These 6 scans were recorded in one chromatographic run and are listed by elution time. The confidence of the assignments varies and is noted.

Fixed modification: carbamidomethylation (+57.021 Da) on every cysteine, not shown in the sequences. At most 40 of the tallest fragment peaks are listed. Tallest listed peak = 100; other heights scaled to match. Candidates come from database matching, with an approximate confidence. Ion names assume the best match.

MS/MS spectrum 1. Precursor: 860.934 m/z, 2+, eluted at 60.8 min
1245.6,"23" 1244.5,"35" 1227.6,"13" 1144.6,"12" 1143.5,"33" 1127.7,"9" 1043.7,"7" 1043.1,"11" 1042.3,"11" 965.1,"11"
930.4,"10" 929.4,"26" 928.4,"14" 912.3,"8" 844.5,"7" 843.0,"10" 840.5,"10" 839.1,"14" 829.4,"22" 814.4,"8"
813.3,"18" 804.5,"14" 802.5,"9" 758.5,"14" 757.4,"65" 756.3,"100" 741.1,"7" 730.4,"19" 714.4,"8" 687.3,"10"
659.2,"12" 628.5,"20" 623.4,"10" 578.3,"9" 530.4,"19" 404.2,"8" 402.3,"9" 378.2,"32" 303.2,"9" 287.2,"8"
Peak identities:
m/z 303.2: y2
m/z 402.3: y3
m/z 530.4: y4
m/z 659.2: y5
m/z 756.3: y6
m/z 928.4: y8
m/z 1042.3: y9
m/z 1143.5: y10
m/z 1244.5: y11
m/z 378.2: b3
m/z 578.3: b5
m/z 965.1: b9
m/z 1227.6: y11-NH3
m/z 1144.6: y10 iso1
m/z 1245.6: y11 iso1
ID: DFDVTTNATPEQVRK (near certain, 99%)
Elemental formula: C73H117N21O27
Calculated mass: 1719.8428 Da
Bonds covered: 10 of 14
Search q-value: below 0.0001
Protein's organism: Escherichia coli

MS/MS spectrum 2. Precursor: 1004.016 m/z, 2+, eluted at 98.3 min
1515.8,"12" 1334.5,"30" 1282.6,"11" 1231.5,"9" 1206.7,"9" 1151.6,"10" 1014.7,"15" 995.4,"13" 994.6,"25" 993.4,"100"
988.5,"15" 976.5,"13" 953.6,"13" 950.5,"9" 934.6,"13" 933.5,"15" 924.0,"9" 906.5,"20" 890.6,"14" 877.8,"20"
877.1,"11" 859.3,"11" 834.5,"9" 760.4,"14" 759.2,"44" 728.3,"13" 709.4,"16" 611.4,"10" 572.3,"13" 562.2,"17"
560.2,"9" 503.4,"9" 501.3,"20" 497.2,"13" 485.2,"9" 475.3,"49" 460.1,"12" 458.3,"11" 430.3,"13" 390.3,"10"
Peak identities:
m/z 475.3: y4
m/z 759.2: y7
m/z 906.5: y8
m/z 993.4: y9
m/z 497.2: y9++
m/z 1206.7: y11
m/z 1334.5: y12
m/z 503.4: b4
m/z 560.2: b5
m/z 1014.7: b9
m/z 976.5: y9-NH3
m/z 485.2: b4-H2O
m/z 1231.5: b11-NH3
m/z 1515.8: b14-NH3
m/z 760.4: y7 iso1
ID: M(+15.99)LNQGLQNVSFGQVNSVR (very likely, 90%)
Elemental formula: C84H139N27O28S
Calculated mass: 2006.0004 Da
Bonds covered: 8 of 17
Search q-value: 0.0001
Protein's organism: Escherichia coli

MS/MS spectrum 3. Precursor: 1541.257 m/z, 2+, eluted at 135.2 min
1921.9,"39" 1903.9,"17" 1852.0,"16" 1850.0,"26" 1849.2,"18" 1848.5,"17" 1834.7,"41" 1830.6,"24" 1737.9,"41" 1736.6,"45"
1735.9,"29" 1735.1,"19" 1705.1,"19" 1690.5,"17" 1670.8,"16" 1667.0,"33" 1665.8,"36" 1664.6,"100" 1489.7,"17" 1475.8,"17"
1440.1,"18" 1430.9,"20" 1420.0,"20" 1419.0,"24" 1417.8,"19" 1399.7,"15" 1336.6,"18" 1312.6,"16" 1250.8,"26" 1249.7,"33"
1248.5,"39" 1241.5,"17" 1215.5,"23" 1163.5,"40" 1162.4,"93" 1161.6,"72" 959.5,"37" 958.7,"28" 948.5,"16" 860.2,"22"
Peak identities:
m/z 1161.6: y10
m/z 1248.5: y11
m/z 1664.6: y15
m/z 1735.9: y16
m/z 1849.2: y17
m/z 958.7: b11
m/z 1417.8: b16
m/z 1489.7: y13-NH3
m/z 1215.5: b14-H2O
m/z 1399.7: b16-H2O
m/z 1249.7: y11 iso1
ID: AIAAGASAVM(+15.99)VGSMLAGTEESPGEIELYQGR (toss-up, 55%); AIAAGASAVMVGSM(+15.99)LAGTEESPGEIELYQGR (long shot, 5%); other (toss-up, 40%)

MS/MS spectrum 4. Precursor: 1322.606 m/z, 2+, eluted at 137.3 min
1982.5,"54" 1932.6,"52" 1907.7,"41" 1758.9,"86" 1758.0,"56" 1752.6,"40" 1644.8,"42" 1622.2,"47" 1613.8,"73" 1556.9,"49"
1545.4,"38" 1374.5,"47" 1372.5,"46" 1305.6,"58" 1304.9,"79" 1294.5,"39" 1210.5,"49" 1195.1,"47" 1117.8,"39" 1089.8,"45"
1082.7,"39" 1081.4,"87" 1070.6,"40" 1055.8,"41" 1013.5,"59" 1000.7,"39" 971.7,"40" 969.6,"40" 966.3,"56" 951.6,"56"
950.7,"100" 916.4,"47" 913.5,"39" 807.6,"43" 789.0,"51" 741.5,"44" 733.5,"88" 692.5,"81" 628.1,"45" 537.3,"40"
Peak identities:
m/z 950.7: y8
m/z 1081.4: y9
m/z 1556.9: y13
m/z 1758.9: y15
m/z 1070.6: b11-H2O
m/z 951.6: y8 iso1
ID: VAESVVSVDSDVECSMSFAIDNQR (toss-up, 60%); other (toss-up, 40%)

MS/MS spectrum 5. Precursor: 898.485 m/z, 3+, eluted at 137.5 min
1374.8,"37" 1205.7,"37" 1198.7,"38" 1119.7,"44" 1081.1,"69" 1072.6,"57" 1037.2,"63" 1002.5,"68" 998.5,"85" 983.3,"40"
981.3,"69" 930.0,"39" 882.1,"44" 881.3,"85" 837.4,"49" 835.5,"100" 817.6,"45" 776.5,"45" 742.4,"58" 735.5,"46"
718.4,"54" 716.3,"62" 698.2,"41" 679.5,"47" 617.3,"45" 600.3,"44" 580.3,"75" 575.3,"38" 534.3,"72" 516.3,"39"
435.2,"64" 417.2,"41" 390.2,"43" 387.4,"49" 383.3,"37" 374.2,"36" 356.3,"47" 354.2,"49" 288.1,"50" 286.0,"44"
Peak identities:
m/z 837.4: y15++
m/z 930.0: y17++
m/z 1037.2: y19++
m/z 435.2: b4
m/z 534.3: b5
m/z 835.5: b8
ID: FTGEVSLTGQPFVMEPSKTVGQLLK (very likely, 90%)
Elemental formula: C122H197N29O37S
Calculated mass: 2692.4146 Da
Bonds covered: 5 of 24
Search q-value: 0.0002
Protein's organism: Escherichia coli

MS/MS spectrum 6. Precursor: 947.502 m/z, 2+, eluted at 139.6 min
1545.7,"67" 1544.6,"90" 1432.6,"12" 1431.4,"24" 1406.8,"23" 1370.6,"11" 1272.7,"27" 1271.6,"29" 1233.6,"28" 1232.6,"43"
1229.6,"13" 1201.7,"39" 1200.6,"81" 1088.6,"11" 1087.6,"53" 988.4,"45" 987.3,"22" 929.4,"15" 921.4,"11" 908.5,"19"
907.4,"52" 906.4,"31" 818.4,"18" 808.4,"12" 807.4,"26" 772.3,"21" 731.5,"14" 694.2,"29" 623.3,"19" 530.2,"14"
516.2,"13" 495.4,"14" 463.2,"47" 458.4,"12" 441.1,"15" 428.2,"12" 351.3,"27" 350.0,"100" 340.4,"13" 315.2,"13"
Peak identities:
m/z 350.0: y3
m/z 463.2: y4
m/z 623.3: y5
m/z 694.2: y6
m/z 807.4: y7
m/z 906.4: y8
m/z 818.4: b8
m/z 988.4: b10
m/z 1087.6: b11
m/z 1200.6: b12
m/z 1271.6: b13
m/z 1544.6: b15
m/z 516.2: b5-NH3
m/z 808.4: y7 iso1
m/z 1088.6: b11 iso1
m/z 1201.7: b12 iso1
m/z 1272.7: b13 iso1
m/z 1545.7: b15 iso1
ID: AM(+15.99)VSKGDLGLVIACLPYA (very likely, 90%)
Elemental formula: C84H140N20O25S2
Calculated mass: 1892.9740 Da
Bonds covered: 7 of 17
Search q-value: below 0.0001
Protein's organism: Escherichia coli

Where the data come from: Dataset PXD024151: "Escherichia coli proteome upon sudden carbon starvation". Taxonomy: Escherichia coli. The sample: material: cells. Protein digestion was performed with trypsin. How were the spectra acquired? On LTQ Orbitrap Elite, using CID. The fragment scans are low resolution (about ±0.5 m/z).